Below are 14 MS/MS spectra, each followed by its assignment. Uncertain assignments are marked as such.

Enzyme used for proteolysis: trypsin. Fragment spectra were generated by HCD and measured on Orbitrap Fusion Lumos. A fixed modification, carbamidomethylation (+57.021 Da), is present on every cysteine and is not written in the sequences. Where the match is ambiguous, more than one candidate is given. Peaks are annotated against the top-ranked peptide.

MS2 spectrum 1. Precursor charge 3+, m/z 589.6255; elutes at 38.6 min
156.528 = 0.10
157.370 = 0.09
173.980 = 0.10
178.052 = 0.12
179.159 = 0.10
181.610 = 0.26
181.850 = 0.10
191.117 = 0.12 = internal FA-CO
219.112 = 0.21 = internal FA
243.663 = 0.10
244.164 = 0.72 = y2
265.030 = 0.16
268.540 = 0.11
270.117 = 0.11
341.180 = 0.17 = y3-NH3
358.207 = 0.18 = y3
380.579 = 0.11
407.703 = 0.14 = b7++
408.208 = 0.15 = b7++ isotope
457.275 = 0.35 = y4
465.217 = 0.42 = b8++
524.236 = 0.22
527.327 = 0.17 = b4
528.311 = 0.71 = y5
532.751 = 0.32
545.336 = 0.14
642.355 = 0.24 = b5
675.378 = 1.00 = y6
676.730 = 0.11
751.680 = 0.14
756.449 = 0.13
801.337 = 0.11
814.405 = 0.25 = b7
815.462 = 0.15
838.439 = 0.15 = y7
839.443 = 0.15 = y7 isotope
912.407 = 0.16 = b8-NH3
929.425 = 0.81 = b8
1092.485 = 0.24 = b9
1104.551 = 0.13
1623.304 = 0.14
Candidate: KRLEN[Deamidated]GDDYFAVNPK, probability 90%
Mass error: -5.0 ppm
Cleavages seen: 9 of 14

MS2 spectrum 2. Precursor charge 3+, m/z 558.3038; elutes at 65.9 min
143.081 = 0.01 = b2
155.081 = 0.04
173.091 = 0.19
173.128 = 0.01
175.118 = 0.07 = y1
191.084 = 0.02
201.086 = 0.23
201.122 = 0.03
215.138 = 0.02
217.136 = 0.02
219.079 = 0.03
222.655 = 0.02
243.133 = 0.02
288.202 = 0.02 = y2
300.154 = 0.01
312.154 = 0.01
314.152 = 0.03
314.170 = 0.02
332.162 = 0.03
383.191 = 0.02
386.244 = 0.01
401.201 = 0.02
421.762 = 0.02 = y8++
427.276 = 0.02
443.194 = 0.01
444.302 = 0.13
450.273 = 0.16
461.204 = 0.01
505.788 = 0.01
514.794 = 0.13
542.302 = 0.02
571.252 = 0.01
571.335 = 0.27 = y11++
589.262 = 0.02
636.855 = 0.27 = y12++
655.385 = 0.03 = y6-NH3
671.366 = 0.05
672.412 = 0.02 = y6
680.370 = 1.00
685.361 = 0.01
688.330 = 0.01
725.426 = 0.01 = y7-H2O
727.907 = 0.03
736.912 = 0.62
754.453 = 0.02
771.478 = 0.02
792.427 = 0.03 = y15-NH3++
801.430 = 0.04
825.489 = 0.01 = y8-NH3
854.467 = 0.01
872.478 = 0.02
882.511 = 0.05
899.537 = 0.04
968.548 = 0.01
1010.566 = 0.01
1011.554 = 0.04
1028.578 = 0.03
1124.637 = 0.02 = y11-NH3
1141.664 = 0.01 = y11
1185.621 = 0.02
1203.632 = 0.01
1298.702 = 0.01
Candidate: AARTMALDVAGVDILR at M+1, probability 25%; LSLSLSRDAPSSRGAR, probability 10%; none of these, probability 65%
Different peptides fit this precursor.

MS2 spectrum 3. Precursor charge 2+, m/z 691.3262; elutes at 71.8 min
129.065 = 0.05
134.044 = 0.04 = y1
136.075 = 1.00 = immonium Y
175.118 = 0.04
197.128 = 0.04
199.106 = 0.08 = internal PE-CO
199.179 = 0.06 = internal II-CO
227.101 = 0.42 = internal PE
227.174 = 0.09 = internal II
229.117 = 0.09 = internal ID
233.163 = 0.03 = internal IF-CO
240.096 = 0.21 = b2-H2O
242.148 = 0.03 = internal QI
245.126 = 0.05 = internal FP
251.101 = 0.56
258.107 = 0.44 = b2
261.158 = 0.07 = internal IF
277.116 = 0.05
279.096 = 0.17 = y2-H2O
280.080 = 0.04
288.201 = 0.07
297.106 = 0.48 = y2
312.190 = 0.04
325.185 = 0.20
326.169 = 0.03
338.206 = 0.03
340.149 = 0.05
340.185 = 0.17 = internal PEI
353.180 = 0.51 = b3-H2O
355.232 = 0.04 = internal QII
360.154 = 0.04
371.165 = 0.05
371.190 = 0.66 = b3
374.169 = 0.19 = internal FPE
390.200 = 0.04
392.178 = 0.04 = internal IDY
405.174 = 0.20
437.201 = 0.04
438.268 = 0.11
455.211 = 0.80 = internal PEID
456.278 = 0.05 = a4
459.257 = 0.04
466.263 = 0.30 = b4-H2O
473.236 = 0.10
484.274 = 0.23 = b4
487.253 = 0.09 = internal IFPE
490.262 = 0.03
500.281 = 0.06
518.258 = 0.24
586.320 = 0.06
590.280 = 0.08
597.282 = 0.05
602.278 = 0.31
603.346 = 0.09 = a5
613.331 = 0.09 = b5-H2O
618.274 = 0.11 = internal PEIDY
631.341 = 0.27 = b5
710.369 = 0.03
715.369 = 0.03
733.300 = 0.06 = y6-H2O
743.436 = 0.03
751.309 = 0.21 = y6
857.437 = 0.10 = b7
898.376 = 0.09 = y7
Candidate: EQIIFPEIDYD, probability 99%
Mass error: -5.1 ppm
Cleavages seen: 7 of 10

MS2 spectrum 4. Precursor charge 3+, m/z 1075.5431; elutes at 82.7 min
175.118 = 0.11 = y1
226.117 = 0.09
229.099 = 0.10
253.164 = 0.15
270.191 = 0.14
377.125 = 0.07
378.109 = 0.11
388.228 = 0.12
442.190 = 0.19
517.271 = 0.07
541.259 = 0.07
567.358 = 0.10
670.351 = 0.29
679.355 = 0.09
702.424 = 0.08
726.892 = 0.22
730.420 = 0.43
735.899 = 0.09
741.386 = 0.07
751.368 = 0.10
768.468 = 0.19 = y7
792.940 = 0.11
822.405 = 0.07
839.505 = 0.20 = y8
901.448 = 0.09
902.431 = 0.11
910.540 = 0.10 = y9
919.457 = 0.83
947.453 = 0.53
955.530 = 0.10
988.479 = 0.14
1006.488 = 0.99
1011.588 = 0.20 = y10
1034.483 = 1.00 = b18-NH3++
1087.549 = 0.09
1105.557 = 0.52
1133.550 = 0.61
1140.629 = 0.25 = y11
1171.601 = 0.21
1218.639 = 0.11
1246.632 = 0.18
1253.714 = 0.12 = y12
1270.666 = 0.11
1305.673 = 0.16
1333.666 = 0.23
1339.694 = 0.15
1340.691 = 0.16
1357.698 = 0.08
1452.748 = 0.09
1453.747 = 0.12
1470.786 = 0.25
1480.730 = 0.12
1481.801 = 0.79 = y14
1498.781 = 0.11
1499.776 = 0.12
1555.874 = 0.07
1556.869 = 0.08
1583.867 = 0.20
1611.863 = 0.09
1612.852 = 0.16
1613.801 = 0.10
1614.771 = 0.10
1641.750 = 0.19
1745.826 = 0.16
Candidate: YPHLP[Oxidation]YQFQAS[Dehydrated]ENGLPMIETAAGLLNPVR, probability 10%; YPH[Oxidation]LPYQFQAS[Dehydrated]ENGLPMIETAAGLLNPVR, probability 10%; YP[Oxidation]HLPYQFQAS[Dehydrated]ENGLPMIETAAGLLNPVR, probability 10%; none of these, probability 70%
Positional isomers that this scan does not fully resolve.

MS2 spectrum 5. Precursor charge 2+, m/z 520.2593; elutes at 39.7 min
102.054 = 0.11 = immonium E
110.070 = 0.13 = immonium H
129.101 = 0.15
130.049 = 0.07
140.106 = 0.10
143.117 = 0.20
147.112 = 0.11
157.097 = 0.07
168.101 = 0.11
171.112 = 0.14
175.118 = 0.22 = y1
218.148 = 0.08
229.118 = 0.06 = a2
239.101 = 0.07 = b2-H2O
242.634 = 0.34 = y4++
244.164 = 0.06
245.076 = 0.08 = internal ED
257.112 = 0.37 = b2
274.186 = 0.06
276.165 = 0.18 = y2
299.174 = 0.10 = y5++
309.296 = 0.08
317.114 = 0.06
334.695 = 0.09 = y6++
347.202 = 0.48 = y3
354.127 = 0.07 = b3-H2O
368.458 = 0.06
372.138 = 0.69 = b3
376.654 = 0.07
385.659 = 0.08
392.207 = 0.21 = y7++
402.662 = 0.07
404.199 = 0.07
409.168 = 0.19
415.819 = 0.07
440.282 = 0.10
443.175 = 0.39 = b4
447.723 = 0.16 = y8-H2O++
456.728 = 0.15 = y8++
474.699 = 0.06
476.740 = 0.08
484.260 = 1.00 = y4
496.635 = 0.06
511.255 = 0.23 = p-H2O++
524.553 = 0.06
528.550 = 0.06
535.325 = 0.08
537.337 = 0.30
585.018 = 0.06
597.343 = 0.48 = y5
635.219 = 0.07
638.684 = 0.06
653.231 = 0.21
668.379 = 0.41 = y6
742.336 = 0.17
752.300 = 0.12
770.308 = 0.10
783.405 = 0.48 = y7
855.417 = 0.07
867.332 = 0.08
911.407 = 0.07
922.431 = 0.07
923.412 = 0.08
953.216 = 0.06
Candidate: [Formyl]-VEDALHATR, probability 90%
Mass error: -5.2 ppm
Cleavages seen: 8 of 8

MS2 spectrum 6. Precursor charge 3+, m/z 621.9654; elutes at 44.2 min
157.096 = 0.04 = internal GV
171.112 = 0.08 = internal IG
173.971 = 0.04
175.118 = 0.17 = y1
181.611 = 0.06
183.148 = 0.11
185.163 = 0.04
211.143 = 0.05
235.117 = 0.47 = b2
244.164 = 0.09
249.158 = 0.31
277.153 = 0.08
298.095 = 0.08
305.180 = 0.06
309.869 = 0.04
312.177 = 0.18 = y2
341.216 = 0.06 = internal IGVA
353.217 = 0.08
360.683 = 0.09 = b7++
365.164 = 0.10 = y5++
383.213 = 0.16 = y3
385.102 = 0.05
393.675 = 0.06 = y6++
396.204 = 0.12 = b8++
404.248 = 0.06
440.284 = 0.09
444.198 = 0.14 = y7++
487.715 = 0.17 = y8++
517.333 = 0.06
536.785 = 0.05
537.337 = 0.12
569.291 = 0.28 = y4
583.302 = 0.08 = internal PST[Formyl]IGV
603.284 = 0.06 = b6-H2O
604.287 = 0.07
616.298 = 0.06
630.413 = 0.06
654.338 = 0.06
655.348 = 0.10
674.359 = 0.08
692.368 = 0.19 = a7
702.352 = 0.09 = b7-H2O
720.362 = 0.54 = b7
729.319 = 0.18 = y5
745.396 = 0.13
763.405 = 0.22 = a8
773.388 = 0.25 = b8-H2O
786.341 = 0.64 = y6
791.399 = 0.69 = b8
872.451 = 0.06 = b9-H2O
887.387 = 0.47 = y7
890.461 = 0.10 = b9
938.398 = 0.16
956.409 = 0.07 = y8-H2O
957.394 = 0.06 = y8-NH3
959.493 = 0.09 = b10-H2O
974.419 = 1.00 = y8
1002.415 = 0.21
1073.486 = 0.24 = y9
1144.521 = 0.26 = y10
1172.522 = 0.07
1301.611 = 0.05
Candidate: HPST[Formyl]IGVAVSTGCWAHR, probability 45%; HPS[Formyl]TIGVAVSTGCWAHR, probability 40%; none of these, probability 15%
Positional isomers that this scan does not fully resolve.

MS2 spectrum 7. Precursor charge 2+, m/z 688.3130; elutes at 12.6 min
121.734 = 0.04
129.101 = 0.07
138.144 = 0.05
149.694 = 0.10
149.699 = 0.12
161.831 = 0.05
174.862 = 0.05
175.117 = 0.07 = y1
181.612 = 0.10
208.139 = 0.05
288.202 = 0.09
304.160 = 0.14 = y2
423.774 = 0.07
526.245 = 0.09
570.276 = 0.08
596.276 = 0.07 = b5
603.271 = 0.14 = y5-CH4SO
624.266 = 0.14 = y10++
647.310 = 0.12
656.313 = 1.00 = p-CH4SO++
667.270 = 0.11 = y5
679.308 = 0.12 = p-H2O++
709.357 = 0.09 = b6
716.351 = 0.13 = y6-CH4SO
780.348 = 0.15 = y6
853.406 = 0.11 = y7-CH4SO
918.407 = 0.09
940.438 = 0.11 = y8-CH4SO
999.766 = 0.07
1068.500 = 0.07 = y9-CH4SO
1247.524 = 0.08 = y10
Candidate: KDQSHLSM[Oxidation]EER, probability 99%
Mass error: -6.1 ppm
Cleavages seen: 5 of 10

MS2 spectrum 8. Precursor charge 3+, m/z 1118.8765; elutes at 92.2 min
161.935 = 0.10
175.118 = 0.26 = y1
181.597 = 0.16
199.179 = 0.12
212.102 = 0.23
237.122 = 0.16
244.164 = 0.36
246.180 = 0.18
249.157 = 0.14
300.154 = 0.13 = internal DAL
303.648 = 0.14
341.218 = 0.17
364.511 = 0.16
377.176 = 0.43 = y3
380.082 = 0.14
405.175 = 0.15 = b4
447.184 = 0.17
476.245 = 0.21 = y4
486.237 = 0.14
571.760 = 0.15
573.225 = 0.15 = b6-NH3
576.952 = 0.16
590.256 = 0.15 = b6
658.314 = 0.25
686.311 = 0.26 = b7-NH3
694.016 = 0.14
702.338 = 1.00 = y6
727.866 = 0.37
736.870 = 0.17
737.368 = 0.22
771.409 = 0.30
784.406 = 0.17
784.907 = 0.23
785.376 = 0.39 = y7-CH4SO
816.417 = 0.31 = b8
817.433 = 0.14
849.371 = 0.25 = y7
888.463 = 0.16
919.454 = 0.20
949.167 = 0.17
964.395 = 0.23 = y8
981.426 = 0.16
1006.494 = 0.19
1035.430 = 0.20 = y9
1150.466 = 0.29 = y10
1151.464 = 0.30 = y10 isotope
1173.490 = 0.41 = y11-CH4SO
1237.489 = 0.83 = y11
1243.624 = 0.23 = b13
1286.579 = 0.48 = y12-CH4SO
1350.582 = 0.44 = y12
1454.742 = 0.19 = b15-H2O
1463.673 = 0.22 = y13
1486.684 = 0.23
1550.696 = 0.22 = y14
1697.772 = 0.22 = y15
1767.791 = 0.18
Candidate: FGEANAILAGDALQTLAFSILSDADM[Oxidation]PEVSDR at M+1, probability 99%
Cleavages seen: 17 of 31

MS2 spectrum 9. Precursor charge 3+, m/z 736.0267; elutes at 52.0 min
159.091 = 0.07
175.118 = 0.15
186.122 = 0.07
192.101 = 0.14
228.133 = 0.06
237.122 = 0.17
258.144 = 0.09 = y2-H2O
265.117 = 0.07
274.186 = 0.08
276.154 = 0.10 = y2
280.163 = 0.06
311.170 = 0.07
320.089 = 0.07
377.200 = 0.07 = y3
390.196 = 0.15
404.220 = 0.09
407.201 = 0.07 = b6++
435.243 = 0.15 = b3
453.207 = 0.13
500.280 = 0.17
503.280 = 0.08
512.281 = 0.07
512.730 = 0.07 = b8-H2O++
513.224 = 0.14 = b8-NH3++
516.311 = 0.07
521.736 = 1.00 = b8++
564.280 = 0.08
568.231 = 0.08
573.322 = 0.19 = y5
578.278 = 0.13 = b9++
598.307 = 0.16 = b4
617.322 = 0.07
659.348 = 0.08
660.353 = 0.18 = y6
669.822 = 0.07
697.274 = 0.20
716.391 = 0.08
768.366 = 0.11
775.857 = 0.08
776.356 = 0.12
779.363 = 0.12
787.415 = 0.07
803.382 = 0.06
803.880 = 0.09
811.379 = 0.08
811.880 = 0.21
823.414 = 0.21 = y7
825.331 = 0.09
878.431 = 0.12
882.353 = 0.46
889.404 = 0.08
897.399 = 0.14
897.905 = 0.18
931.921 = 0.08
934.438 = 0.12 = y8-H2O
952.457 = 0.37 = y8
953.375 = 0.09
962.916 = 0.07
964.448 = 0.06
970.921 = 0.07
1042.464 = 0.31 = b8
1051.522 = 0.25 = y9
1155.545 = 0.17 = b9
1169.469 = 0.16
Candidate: [Formyl]-RIHYSQNDLVEYSPVTEK, probability 80%; none of these, probability 20%

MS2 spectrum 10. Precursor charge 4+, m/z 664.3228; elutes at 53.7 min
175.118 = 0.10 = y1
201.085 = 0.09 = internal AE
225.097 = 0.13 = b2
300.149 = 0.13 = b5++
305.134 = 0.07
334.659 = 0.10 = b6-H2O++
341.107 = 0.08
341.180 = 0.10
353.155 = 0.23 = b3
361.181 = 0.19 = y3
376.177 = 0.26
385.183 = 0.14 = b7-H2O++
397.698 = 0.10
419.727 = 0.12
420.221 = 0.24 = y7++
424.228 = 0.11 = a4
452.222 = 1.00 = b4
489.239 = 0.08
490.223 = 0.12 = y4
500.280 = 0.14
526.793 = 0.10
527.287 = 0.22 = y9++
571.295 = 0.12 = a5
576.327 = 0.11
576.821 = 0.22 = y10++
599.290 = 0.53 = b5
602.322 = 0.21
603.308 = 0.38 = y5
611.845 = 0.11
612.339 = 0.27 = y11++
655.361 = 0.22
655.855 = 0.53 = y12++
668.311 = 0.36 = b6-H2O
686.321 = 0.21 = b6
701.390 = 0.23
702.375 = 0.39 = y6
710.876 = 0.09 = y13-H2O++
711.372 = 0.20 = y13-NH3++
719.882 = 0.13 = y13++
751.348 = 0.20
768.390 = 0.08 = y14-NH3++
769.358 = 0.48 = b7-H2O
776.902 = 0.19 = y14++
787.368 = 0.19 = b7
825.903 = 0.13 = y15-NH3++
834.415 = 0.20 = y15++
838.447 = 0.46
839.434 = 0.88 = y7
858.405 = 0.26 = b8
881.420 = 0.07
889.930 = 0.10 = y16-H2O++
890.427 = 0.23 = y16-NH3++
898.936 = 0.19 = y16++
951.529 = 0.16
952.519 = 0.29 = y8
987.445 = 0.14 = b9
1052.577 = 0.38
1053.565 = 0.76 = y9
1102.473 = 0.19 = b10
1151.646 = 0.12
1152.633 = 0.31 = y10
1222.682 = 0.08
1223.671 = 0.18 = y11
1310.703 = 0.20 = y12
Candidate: HSQVFSTAEDNQSAVTIHVLQ[Deamidated]GER, probability 80%; HSQVFSTAEDNQ[Deamidated]SAVTIHVLQGER, probability 10%
Positional isomers that this scan does not fully resolve.

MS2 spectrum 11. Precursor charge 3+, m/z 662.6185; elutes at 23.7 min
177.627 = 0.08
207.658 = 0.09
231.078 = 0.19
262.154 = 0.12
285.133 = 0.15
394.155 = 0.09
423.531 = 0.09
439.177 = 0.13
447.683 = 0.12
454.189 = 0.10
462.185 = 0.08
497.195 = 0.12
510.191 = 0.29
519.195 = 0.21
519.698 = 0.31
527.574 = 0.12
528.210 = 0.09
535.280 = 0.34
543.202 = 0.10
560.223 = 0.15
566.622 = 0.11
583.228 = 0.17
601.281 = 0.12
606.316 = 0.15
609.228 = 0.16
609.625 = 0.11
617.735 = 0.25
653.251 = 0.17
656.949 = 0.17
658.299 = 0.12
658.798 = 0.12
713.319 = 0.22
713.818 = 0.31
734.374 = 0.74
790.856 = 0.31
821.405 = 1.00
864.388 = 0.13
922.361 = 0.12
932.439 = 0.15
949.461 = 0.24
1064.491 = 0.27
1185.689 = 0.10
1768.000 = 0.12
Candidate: unassigned

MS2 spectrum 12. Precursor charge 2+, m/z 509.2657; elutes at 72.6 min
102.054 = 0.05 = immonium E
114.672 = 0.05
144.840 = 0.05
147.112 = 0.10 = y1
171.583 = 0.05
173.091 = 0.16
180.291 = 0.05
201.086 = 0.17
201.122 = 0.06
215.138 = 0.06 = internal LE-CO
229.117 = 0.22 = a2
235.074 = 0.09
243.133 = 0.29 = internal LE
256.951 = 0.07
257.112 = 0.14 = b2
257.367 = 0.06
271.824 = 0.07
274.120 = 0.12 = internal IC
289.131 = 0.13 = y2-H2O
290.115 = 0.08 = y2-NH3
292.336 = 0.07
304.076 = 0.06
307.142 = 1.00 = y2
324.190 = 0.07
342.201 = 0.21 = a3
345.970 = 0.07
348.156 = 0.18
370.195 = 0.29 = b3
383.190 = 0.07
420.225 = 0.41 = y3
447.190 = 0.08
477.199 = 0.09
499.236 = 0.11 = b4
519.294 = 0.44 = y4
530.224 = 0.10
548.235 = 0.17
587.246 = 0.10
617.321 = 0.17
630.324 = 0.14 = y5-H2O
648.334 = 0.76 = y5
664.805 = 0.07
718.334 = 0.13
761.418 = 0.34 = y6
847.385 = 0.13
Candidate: [Formyl]-DILEVICK, probability 90%
Mass error: -4.3 ppm
Cleavages seen: 6 of 7

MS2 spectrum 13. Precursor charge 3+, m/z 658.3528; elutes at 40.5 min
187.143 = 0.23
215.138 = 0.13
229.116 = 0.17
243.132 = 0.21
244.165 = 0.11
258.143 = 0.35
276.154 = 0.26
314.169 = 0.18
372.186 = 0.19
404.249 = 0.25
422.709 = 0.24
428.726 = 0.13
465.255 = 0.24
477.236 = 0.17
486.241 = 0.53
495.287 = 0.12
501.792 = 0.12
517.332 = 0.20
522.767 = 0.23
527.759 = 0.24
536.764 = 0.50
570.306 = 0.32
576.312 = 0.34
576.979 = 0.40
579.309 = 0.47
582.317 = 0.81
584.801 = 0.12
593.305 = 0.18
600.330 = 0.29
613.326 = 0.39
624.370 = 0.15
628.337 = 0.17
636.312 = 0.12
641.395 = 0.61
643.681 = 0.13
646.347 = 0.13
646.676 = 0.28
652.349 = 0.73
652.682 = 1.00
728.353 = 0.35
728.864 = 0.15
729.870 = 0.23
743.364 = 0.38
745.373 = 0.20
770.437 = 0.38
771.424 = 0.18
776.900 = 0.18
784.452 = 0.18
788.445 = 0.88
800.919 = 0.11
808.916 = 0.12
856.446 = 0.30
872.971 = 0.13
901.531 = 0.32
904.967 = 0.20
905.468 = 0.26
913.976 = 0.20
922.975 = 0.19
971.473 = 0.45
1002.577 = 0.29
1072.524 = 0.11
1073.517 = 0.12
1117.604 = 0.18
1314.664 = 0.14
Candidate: unassigned

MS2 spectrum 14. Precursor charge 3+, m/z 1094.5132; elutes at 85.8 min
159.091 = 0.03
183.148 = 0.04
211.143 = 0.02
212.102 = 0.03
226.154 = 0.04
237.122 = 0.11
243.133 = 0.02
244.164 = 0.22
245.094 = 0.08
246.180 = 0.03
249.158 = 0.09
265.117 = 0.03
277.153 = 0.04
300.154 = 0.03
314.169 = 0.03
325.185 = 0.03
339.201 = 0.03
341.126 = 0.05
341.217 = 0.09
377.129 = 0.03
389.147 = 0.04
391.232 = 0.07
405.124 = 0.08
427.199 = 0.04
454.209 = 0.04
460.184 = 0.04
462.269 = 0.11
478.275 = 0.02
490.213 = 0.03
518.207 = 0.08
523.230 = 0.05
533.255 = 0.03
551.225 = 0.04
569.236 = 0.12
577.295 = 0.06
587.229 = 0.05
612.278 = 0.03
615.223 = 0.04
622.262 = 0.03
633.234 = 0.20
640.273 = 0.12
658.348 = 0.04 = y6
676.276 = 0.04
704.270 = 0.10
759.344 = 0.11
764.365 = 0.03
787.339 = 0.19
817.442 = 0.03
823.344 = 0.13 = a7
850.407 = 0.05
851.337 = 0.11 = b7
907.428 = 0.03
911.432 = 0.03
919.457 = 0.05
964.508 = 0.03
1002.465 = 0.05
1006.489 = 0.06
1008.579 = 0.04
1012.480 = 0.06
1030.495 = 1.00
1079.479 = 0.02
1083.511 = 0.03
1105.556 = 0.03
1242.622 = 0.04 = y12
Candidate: EGNNLYCEVPINCAM[Oxidation]AALGGEIEVPTLDGR at M+3, probability 25%; EGCIDMCKRFHTSTINLSTSFHNELQR, probability 10%; none of these, probability 65%
Different peptides fit this precursor.